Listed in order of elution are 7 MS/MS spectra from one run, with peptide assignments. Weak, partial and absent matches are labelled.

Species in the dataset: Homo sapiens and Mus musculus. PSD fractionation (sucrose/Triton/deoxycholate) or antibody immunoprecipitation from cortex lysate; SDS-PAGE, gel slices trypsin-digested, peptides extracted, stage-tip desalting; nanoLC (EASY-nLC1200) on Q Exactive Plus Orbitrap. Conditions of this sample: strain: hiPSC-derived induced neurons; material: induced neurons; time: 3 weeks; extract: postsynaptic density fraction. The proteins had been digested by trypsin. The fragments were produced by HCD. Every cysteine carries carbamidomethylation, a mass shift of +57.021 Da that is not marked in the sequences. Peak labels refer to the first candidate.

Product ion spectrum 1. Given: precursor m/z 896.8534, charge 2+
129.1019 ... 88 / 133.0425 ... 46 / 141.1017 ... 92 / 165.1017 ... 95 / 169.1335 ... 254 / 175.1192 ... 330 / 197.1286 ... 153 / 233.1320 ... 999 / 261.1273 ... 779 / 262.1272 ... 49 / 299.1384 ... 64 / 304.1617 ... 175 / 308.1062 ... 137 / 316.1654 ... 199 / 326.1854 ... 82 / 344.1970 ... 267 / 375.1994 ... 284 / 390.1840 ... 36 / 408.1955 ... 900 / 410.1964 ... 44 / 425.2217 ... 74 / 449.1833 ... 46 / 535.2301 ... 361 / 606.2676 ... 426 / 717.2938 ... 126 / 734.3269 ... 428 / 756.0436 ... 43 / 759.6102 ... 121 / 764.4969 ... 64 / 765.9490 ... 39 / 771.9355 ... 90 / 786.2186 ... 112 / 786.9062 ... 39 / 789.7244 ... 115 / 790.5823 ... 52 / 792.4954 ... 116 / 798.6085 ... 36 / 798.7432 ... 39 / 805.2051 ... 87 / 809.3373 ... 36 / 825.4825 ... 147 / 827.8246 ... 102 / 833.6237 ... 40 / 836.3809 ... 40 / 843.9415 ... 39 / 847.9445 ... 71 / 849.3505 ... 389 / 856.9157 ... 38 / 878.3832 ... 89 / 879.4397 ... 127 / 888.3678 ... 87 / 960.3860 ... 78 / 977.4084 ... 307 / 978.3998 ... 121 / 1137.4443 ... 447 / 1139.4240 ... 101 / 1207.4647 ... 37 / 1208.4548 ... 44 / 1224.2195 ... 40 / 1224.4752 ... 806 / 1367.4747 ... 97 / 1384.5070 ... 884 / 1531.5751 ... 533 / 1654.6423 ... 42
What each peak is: 175.12 (y1), 304.16 (y2), 375.20 (y3), 535.23 (y4), 606.27 (y5), 734.33 (y6), 849.35 (y7), 977.41 (y8), 1137.44 (y9), 1224.48 (y10), 1384.51 (y11), 1531.58 (y12), 261.13 (b2), 408.20 (b3), 717.29 (y6-NH3), 960.39 (y8-NH3), 1367.47 (y11-NH3), 197.13 (b2-CH4SO), 344.20 (b3-CH4SO), 390.18 (b3-H2O), 233.13 (a2), 308.11 (FC internal), 133.04 (imm C(cam))
First choice: M(ox)LFCSCQDQACAER via the M+1 peak
How sure: 0.99
Also possible: none
Modified residues: oxidation on M1
Elemental formula: C69H110N22O26S4
Cleavages seen: 12 of 13
Order taken from the database: M1-L2

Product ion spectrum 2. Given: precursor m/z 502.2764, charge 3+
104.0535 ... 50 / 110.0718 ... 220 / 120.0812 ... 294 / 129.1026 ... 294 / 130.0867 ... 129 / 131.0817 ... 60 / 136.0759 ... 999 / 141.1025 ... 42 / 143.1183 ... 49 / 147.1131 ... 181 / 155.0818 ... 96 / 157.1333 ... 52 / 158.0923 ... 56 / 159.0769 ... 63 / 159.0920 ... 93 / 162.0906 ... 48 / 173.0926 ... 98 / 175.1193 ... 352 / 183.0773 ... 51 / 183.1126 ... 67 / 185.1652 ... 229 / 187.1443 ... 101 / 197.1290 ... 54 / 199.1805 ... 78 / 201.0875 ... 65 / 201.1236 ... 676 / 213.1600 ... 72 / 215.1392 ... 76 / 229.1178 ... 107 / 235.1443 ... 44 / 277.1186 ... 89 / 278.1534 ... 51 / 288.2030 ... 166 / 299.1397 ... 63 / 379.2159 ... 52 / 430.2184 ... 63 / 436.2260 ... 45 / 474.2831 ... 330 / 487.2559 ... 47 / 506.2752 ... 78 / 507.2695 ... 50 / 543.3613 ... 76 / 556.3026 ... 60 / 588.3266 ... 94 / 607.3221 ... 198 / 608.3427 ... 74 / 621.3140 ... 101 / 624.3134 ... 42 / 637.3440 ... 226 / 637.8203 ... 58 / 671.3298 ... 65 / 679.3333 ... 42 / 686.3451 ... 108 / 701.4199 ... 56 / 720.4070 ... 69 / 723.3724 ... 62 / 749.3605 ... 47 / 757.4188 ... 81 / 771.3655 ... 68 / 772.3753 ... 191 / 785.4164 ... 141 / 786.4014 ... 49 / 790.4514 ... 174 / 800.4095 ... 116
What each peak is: 175.12 (y1), 506.28 (y3), 607.32 (y4), 720.41 (y5), 215.14 (b2), 686.35 (b6), 785.42 (b7), 158.09 (y1-NH3), 197.13 (b2-H2O), 187.14 (a2), 757.42 (a7), 159.09 (imm W)
First choice: ITREEGVLTLW(diox)R
How sure: 0.80
Also possible: none

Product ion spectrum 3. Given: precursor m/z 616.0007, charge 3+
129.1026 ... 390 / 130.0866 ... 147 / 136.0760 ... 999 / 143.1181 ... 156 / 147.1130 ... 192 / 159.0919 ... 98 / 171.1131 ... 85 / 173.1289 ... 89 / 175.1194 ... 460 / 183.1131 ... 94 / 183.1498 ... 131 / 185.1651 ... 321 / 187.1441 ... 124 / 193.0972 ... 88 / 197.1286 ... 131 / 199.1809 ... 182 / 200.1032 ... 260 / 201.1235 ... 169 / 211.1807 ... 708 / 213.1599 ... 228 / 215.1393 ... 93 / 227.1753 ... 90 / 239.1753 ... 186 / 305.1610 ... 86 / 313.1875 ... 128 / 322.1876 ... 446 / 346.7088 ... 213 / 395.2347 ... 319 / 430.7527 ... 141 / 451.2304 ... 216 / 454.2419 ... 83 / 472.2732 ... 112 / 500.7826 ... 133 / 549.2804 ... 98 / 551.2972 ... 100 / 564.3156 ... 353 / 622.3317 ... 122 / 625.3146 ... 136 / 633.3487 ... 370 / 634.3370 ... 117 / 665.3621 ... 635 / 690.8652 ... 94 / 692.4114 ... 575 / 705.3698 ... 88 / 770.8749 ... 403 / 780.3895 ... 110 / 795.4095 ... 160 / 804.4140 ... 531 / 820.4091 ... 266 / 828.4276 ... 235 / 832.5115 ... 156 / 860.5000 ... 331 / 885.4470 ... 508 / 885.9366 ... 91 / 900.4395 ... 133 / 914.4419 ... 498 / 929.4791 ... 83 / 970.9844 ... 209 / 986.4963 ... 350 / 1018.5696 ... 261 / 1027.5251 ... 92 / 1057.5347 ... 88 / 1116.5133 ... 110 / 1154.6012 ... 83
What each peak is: 175.12 (y1), 322.19 (y2), 451.23 (y3), 564.32 (y4), 665.36 (y5), 828.43 (y6), 885.45 (y7), 986.50 (y8), 1057.53 (y9), 804.41 (y14²⁺), 239.18 (b2), 692.41 (b6), 346.71 (b6²⁺), 395.23 (b7²⁺), 860.50 (b8), 430.75 (b8²⁺), 1018.57 (b10), 305.16 (y2-NH3), 795.41 (y14-H2O²⁺), 472.27 (b9-H2O²⁺), 500.78 (b10-H2O²⁺), 211.18 (a2), 143.12 (VA-CO internal), 171.11 (VA internal), 187.14 (TL-CO internal), 197.13 (TL-H2O internal), 215.14 (TL internal), 454.24 (ARPE internal), 136.08 (imm Y)
First choice: (+26)-LVARPEPATGYTLEFR
How sure: 0.85
Also possible: none
Modified residues: an acetaldehyde adduct on the N-terminus
Cleavages seen: 11 of 15
Protein: Fascin (FSCN1, Q16658)
Order taken from the database: L1-V2, A3-E6

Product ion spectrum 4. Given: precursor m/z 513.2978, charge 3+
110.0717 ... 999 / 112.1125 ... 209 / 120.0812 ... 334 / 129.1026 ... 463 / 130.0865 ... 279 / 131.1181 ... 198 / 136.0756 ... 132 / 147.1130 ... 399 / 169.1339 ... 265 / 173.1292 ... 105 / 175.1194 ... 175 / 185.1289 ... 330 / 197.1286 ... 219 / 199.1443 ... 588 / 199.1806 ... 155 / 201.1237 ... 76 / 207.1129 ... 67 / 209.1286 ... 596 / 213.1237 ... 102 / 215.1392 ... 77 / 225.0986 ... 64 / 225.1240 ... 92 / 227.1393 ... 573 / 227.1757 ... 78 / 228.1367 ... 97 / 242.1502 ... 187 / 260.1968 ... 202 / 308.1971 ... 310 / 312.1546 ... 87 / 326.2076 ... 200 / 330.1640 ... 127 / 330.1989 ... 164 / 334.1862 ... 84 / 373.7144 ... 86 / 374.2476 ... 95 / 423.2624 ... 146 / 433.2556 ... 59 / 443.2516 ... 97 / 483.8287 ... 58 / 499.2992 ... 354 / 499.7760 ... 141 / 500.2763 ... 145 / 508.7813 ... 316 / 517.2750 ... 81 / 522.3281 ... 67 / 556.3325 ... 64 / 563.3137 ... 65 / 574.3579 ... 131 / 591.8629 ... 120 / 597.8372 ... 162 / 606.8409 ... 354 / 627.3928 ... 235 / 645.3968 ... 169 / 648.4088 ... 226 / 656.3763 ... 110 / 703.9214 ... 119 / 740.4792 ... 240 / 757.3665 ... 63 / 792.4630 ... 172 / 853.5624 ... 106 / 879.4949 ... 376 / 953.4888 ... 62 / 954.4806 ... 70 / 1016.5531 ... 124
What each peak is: 147.11 (y1), 260.20 (y2), 574.36 (y5), 645.40 (y6), 792.46 (y7), 879.49 (y8), 1016.55 (y9), 508.78 (y9²⁺), 606.84 (y11²⁺), 656.38 (y12²⁺), 227.14 (b2), 326.21 (b3), 423.26 (b4), 522.33 (b5), 330.20 (b6²⁺), 373.71 (b7²⁺), 129.10 (y1-H2O), 130.09 (y1-NH3), 499.78 (y9-H2O²⁺), 597.84 (y11-H2O²⁺), 209.13 (b2-H2O), 308.20 (b3-H2O), 517.28 (b10-H2O²⁺), 112.11 (a1), 199.14 (a2), 169.13 (VP-CO internal), 173.13 (SL-CO internal), 197.13 (VP internal), 201.12 (SL internal), 225.10 (HS internal), 228.14 (LN internal), 334.19 (PVH internal), 433.26 (VPVH internal), 110.07 (imm H), 120.08 (imm F), 500.28 (y9-H2O²⁺ 13C)
First choice: (+26)-ISVPVHSFASLNIK
How sure: 0.90
Also possible: none
Modified residues: an acetaldehyde adduct on the N-terminus
Cleavages seen: 10 of 13
Protein: Peripherin (PRPH, P41219)
Order taken from the database: I1-S2, S10-N12

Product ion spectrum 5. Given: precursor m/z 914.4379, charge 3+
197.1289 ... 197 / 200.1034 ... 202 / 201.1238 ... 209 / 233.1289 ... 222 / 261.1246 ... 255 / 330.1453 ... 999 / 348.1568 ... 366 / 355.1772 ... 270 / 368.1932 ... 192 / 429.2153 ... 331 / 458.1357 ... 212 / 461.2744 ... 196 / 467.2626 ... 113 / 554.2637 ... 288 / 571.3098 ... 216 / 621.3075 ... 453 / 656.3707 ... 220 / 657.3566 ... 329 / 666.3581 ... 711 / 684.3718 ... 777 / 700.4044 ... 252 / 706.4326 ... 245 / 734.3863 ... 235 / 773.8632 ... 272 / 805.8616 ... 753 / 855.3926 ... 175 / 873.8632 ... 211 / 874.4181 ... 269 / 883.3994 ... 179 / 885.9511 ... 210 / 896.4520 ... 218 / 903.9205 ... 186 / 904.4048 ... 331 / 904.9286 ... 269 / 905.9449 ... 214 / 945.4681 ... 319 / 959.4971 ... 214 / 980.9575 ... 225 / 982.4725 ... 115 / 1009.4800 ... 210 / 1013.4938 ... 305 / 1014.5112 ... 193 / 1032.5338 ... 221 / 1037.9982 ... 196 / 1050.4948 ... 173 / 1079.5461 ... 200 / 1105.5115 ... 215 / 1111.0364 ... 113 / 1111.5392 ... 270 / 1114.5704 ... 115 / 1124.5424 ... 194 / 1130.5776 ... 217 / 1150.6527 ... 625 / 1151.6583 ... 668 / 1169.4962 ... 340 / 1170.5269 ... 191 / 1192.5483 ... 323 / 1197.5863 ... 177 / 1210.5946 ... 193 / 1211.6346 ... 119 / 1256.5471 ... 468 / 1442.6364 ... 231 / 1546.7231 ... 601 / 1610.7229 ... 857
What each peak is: 461.27 (y5), 621.31 (y6), 734.39 (y7), 1009.48 (y9), 1169.50 (y10), 1256.55 (y11), 1442.64 (y12), 1610.72 (y14), 805.86 (y14²⁺), 855.39 (y15²⁺), 200.10 (b2), 684.37 (b8), 1130.58 (b12), 1192.55 (y11-CH4SO), 1546.72 (y14-CH4SO), 773.86 (y14-CH4SO²⁺), 1105.51 (y20-NH3²⁺), 368.19 (b4-H2O), 554.26 (b7-NH3), 666.36 (b8-H2O), 1013.49 (b11-H2O), 1210.59 (b13-NH3), 656.37 (a8), 330.15 (PYS-H2O internal), 348.16 (PYS internal), 355.18 (PAW internal)
First choice: QASVGAGIPYSVPAWSCQM(ox)ICGSGLK via the M+1 peak
How sure: 0.90
Also possible: none
Modified residues: oxidation on M19
Elemental formula: C118H186N32O37S3
Cleavages seen: 11 of 25
Order taken from the database: Q1-A2, S3-I8, P9-S11, P13-A14, Q18-M19, G22-K26

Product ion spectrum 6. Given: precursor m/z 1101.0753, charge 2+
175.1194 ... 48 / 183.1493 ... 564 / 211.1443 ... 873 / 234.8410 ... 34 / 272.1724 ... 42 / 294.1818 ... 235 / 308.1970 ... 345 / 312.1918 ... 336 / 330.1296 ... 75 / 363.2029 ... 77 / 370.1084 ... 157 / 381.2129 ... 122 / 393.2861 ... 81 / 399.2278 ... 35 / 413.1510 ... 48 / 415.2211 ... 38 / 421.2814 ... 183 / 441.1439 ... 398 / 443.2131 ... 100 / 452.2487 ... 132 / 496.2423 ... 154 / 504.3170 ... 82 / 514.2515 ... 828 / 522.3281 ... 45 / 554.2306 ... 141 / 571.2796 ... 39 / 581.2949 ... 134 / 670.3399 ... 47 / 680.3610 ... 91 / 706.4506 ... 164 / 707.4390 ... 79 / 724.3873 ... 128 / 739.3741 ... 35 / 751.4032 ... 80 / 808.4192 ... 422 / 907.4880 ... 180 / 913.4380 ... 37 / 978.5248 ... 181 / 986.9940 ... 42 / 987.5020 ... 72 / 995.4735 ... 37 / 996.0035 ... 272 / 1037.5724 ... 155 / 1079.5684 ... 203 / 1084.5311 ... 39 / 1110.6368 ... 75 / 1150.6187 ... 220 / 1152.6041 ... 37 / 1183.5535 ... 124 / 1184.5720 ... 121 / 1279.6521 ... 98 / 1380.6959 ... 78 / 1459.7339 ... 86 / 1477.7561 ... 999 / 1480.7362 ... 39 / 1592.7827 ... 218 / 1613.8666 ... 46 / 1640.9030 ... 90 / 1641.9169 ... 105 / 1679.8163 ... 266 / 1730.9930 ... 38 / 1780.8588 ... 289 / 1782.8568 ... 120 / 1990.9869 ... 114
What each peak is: 294.18 (y2), 381.21 (y3), 452.25 (y4), 581.29 (y5), 680.36 (y6), 751.40 (y7), 808.42 (y8), 907.49 (y9), 978.52 (y10), 1079.57 (y11), 1150.62 (y12), 1279.65 (y13), 1380.70 (y14), 1477.76 (y15), 739.37 (y15²⁺), 1592.78 (y16), 1679.82 (y17), 1780.86 (y18), 1990.99 (y20), 996.00 (y20²⁺), 211.14 (b2), 308.20 (b3), 421.28 (b4), 522.33 (b5), 724.39 (b7), 363.20 (y3-H2O), 1459.73 (y15-H2O), 986.99 (y20-H2O²⁺), 504.32 (b5-H2O), 183.15 (a2), 393.29 (a4), 312.19 (PIT internal), 514.25 (PITSD internal), 987.50 (y20-H2O²⁺ 13C)
First choice: (+26)-LAPITSDPTEATAVGAVEASFK
How sure: 0.90
Also possible: none
Modified residues: an acetaldehyde adduct on the N-terminus
Cleavages seen: 19 of 21
Protein: Pyruvate kinase PKM (PKM, P14618)
Order taken from the database: L1-A2, F21-K22

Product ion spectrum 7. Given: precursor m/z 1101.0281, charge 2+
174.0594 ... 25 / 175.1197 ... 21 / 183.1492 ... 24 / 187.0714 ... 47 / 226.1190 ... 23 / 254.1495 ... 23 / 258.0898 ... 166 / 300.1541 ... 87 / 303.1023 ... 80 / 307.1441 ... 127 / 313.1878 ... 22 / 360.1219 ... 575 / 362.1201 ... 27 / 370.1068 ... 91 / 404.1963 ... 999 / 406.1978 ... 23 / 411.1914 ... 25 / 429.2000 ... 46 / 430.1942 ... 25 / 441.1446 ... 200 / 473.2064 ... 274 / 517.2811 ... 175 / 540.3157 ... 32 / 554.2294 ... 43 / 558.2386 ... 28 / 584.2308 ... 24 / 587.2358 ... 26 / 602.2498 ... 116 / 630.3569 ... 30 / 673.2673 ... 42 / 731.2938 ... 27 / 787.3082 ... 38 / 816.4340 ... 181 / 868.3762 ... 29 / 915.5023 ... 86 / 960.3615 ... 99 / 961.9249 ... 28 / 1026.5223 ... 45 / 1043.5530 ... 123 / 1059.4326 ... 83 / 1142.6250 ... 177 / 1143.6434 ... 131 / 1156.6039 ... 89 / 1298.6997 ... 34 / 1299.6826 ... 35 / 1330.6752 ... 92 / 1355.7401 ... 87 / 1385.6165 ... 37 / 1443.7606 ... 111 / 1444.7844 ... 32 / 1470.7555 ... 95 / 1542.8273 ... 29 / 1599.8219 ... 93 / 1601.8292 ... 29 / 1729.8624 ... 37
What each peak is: 307.14 (y2), 404.20 (y3), 517.28 (y4), 630.36 (y5), 816.43 (y7), 915.50 (y8), 1043.55 (y9), 1142.63 (y10), 1298.70 (y12), 1355.74 (y13), 960.36 (b9), 1059.43 (b10), 1385.62 (b13), 1026.52 (y9-NH3), 187.07 (EG internal), 258.09 (PC internal), 300.15 (EGL internal), 313.19 (GGVV internal), 429.20 (EGLE internal)
First choice: (carb)-MEGLEENGGVVQVGELLPCK
How sure: 0.85
Also possible: none
Modified residues: carbamylation on the N-terminus
Elemental formula: C92H153N25O33S2
Cleavages seen: 11 of 19
Protein: Zinc finger C2HC domain-containing protein 1A (ZC2HC1A, Q96GY0)
Order taken from the database: M1-N7, G14-E15, C19-K20